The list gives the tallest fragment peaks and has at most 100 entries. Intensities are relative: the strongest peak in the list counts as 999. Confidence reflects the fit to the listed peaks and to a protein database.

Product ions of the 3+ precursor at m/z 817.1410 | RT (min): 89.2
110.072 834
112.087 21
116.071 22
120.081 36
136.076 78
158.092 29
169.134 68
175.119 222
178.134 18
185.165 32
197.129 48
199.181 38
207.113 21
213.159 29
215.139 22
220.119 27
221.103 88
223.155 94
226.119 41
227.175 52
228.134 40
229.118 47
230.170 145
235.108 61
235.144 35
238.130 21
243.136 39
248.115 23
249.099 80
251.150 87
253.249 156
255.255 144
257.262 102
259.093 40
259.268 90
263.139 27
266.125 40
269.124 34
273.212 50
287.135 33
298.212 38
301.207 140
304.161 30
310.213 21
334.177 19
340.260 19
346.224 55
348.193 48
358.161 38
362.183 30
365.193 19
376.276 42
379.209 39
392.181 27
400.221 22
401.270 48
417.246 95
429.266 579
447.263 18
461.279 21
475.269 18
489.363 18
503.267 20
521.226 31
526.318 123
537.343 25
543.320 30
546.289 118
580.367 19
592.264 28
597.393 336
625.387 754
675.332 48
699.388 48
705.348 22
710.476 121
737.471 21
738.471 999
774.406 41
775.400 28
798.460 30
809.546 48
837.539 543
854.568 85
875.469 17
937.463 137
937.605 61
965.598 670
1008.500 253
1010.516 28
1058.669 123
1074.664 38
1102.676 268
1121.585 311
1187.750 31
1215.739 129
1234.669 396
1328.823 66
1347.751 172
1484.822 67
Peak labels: 175.119 (y1), 304.161 (y2), 417.246 (y3), 546.289 (y4), 675.332 (y5), 774.406 (y6), 937.463 (y7), 1008.500 (y8), 1121.585 (y9), 1234.669 (y10), 1347.751 (y11), 1484.822 (y12), 301.207 (b1), 429.266 (b2), 526.318 (b3), 625.387 (b4), 738.471 (b5), 837.539 (b6), 965.598 (b7), 1215.739 (b9), 1328.823 (b10), 158.092 (y1-NH3), 287.135 (y2-NH3), 400.221 (y3-NH3), 543.320 (b8-NH3++), 273.212 (a1), 401.270 (a2), 597.393 (a4), 710.476 (a5), 809.546 (a6), 937.605 (a7), 1187.750 (a9), 169.134 (int. PV-CO), 185.165 (int. VL-CO), 197.129 (int. PV), 199.181 (int. LL-CO), 207.113 (int. AY-CO), 213.159 (int. VL), 215.139 (int. EI-CO), 223.155 (int. HL-CO), 226.119 (int. QP), 227.175 (int. LL), 228.134 (int. VQ), 229.118 (int. VE), 235.108 (int. AY), 235.144 (int. YV-CO), 238.130 (int. QH-CO), 243.136 (int. EI), 251.150 (int. HL), 259.093 (int. EE), 263.139 (int. YV), 266.125 (int. QH), 298.212 (int. LLA), 310.213 (int. PVL), 334.177 (int. AYV), 340.260 (int. LLL), 348.193 (int. LAY), 358.161 (int. VEE), 365.193 (int. VQH), 379.209 (int. QHL), 392.181 (int. YVE), 447.263 (int. LAYV), 461.279 (int. LLAY), 521.226 (int. YVEE), 537.343 (int. PVLVQ), 110.072 (imm. H), 112.087 (imm. R-NH3), 136.076 (imm. Y), 230.170 (intact tag)
Peptide call: [TMT6plex]-AQPVLVQHLLLAYVEEIER
Confidence: 0.99
PTMs: a TMT 6/10/11-plex tag on the N-terminus
Molecular formula: C110[13C]4H186N27[15N]O31
Calculated monoisotopic mass: 2448.3943 Da
Precursor mass error: +2.8 ppm
Explained intensity: 84%
Bonds covered: 18 of 18
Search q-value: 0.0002
Protein: argininosuccinate lyase (KIW84_051596, A0A9D5AG87)
Residues: 234-252
Observed mass: 2448.401 Da
Order taken from the database: none

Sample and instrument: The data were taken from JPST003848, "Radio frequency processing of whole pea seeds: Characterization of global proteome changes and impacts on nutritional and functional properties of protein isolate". Derived from Lathyrus oleraceus subsp. oleraceus. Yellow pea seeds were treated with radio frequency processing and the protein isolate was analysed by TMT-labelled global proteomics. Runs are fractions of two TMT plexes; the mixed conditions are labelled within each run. Recorded for this sample: material: seed protein isolate. enzyme=trypsin. The experiment used Q Exactive as its mass spectrometer.